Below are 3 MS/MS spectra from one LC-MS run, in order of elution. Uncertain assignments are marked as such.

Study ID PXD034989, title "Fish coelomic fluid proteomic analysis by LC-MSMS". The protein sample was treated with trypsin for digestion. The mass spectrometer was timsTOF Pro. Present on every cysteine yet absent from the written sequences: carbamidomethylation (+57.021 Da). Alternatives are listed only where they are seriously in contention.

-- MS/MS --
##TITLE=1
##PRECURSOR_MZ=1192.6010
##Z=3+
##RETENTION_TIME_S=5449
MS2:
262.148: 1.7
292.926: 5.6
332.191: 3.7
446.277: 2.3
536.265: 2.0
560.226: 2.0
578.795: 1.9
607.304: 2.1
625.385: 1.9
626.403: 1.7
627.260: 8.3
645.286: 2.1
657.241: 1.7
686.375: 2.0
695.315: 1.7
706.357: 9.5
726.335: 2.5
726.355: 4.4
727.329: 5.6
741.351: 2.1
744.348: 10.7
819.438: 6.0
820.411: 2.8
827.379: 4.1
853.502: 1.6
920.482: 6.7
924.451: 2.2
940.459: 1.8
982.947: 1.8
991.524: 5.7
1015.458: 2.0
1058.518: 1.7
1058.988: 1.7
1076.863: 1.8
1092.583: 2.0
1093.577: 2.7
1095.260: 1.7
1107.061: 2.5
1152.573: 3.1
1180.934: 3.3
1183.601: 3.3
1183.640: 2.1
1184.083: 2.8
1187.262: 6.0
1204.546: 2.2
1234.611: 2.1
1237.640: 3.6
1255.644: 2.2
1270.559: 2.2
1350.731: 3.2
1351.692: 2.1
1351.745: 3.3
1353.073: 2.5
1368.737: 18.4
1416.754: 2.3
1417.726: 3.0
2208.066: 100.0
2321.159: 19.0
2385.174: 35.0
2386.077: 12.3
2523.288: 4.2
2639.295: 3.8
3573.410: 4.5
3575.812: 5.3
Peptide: LDVGSNSAPTLTVLPPSSEELSSTTTATLTCLANK
Conf.: very likely, 90%
Could also be: nothing close
Cleavages seen: 9 of 34
Peak assignments: 332.191 (y3); 627.260 (internal-PPSSEE); 706.357 (y6); 726.335 (b8-H2O); 726.355 (y14-NH3^2); 727.329 (b8-NH3); 744.348 (b8); 819.438 (y7); 920.482 (y8); 924.451 (b10-H2O); 991.524 (y9); 1092.583 (y10); 1093.577 (y10 M+1); 1152.573 (y22-NH3^2); 1237.640 (b13-H2O); 1255.644 (b13); 1350.731 (b14-H2O); 1351.692 (b14-NH3); 1351.745 (b14-H2O M+1); 1368.737 (b14); 1416.754 (y27^2); 2208.066 (y21); 2321.159 (y22); 2639.295 (b27-NH3); 3575.812 (prec)

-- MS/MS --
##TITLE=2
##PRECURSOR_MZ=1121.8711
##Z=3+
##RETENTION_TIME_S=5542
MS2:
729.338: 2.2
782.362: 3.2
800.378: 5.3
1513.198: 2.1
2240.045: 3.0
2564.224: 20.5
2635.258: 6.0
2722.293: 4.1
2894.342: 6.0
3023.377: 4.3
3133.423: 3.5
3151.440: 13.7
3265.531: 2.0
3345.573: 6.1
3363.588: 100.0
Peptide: VLQEGDSAPNIADLSTEENHTLYVFGWMAR
Conf.: toss-up, 60%
Could also be: nothing close
Peak assignments: 729.338 (b7); 782.362 (b8-H2O); 800.378 (b8); 2240.045 (y19); 2564.224 (y22); 2635.258 (y23); 2722.293 (y24); 2894.342 (y26); 3023.377 (y27); 3133.423 (y28-H2O); 3151.440 (y28); 3363.588 (prec)

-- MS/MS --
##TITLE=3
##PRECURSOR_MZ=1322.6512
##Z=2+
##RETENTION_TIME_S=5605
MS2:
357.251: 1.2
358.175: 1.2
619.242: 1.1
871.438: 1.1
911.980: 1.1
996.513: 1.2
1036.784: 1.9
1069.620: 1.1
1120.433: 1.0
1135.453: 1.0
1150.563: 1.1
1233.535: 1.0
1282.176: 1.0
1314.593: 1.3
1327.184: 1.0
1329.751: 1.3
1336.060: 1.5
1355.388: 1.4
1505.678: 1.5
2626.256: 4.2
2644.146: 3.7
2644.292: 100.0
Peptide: GGVMGESVENCLNLDGVDQLISLPK
Conf.: toss-up, 60%
Could also be: nothing close
Peak assignments: 357.251 (y3); 1069.620 (y10); 1120.433 (b11); 1150.563 (y21^2); 1233.535 (b12); 2644.292 (prec)